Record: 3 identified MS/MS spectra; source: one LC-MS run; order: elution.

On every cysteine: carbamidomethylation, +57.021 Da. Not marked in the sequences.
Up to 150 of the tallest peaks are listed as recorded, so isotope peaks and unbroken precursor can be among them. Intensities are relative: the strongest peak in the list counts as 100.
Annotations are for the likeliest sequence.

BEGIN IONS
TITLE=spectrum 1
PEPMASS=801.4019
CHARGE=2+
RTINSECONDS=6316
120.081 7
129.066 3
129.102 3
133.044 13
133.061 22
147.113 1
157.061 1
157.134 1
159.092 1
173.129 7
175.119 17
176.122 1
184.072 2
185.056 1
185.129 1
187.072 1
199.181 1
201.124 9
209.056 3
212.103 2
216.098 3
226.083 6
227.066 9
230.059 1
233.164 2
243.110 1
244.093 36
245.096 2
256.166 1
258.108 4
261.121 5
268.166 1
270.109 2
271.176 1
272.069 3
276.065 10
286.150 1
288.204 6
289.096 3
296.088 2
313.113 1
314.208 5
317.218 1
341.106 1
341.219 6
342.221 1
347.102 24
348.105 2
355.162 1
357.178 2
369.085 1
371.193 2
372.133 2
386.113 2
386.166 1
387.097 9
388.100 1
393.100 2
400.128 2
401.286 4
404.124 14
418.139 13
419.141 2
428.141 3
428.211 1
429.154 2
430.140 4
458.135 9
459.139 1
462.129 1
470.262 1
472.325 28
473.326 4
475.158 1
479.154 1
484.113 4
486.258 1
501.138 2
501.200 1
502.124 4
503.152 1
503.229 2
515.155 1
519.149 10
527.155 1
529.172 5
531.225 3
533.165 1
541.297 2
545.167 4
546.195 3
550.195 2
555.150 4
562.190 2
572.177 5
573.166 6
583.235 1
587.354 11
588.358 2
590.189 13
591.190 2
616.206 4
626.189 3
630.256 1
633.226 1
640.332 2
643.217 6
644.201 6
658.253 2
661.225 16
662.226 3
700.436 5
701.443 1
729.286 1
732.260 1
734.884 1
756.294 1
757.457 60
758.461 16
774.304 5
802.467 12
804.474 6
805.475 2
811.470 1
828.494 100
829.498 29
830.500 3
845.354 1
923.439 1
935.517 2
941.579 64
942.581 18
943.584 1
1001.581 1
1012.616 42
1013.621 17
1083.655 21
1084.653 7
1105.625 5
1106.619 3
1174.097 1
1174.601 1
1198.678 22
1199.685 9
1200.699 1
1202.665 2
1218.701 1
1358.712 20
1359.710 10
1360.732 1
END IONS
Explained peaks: y1 at 175.119, y2 at 288.204, y3 at 401.286, y4 at 472.325, y5 at 587.354, y6 at 700.436, y7 at 757.457, y8 at 828.494, y9 at 941.579, y10 at 1012.616, y11 at 1083.655, y12 at 1198.678, y13 at 1358.712, b2 at 244.093, b3 at 404.124, b4 at 519.149, b5 at 590.189, b6 at 661.225, b7 at 774.304, b8 at 845.354, y2-NH3 at 271.176, y8-NH3 at 811.470, y14-H2O++ at 734.884, b2-H2O at 226.083, b2-NH3 at 227.066, b3-H2O at 386.113, b3-NH3 at 387.097, b4-H2O at 501.138, b4-NH3 at 502.124, b5-H2O at 572.177, b5-NH3 at 573.166, b6-H2O at 643.217, b6-NH3 at 644.201, b7-H2O at 756.294, a2 at 216.098, a5 at 562.190, internal AG at 129.066, internal AI-CO at 157.134, internal AI at 185.129, internal DA at 187.072, internal AAI at 256.166, internal DAA at 258.108, internal CD at 276.065, internal QC at 289.096, internal CDA at 347.102, internal AGLD at 357.178, internal DAAI at 371.193, internal CDAA at 418.139, internal QCDA at 475.158, C(cam) immonium at 133.044, y1 isotope at 176.122, b2 isotope at 245.096, internal CDA isotope at 348.105, b3-NH3 isotope at 388.100, internal CDAA isotope at 419.141, y4 isotope at 473.326, y5 isotope at 588.358, b5 isotope at 591.190, b6 isotope at 662.226, y6 isotope at 701.443, y7 isotope at 758.461, y8 isotope at 829.498, y8 2nd isotope at 830.500, y9 isotope at 942.581, y9 2nd isotope at 943.584, y10 isotope at 1013.621, y11 isotope at 1084.653, y12 isotope at 1199.685, y13 isotope at 1359.710
Candidate: DQCDAAIAGLDALIR 0.99
Modified residues: only the fixed ones
Elemental formula: C66H112N20O24S
Calculated mass: 1600.7879 Da
Backbone bonds with an ion: 13 of 14
Observed mass: 1600.789 Da

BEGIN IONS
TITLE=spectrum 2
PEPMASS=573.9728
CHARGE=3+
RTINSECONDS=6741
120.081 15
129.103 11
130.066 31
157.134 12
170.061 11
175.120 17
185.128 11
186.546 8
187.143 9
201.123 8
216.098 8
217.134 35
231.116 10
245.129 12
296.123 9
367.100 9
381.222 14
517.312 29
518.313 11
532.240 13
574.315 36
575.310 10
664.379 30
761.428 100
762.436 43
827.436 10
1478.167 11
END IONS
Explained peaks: y1 at 175.120, y5 at 517.312, y6 at 664.379, y7 at 761.428, y7++ at 381.222, b5 at 532.240, b3-H2O at 296.123, internal AL-CO at 157.134, internal AL at 185.128, internal LS at 201.123, internal GSA at 216.098, internal PF-CO at 217.134, internal PF at 245.129, F immonium at 120.081, y5 isotope at 518.313, y7 isotope at 762.436
Candidate: DPTFALGSAVPFALSAR 0.90
Modified residues: none
Elemental formula: C79H122N20O23
Calculated mass: 1718.8992 Da
Backbone bonds with an ion: 5 of 16
Observed mass: 1718.897 Da

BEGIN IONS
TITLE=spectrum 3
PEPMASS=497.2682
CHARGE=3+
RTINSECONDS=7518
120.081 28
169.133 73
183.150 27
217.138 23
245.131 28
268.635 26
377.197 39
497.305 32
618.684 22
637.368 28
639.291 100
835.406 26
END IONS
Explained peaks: y3 at 377.197, y5 at 639.291, y7 at 835.406, b2 at 245.131, b6-H2O at 637.368, a2 at 217.138, F immonium at 120.081
Candidate: MILPLSPVFDAMR 0.90
Modified residues: none
Elemental formula: C68H112N16O17S2
Calculated mass: 1488.7833 Da
Backbone bonds with an ion: 4 of 12
Observed mass: 1488.783 Da

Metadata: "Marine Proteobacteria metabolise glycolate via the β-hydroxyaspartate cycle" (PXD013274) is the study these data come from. Species sampled: Paracoccus denitrificans PD1222. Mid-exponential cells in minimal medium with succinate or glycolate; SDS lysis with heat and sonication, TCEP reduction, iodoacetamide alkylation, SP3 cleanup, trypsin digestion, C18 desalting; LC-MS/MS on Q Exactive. The sample: strain: PD1222; material: cells; time: mid-exponential phase; extract: SDS lysate, tryptic peptides (SP3). Enzyme: trypsin. The instrument used was Q Exactive.